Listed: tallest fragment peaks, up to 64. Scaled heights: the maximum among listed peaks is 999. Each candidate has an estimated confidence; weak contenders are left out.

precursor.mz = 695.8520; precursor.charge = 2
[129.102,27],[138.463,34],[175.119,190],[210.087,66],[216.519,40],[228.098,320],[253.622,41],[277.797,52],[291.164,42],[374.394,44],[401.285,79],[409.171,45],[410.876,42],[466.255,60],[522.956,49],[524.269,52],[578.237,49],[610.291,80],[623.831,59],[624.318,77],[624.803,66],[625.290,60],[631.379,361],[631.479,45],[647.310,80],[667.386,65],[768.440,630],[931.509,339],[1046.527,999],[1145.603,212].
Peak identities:
mz,ion
175.119,y1
401.285,y3
631.379,y5
768.440,y6
931.509,y7
466.255,y7(2+)
1046.527,y8
1145.603,y9
623.831,y10(2+)
228.098,b3-H2O
Possible identities:
1. GSTVDYHTELIR [0.99]
Modifications: none
Chemical formula: C60H95N17O21
Monoisotopic mass: 1389.6888 Da
Explained intensity: 75%
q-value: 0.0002
Measured neutral mass: 1389.689 Da

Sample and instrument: Species listed for the study: Spodoptera frugiperda and Trichoplusia ni. The enzyme used for digestion was trypsin. Multiply charged fragments may be listed at their singly charged m/z, since the data were charge-deconvoluted.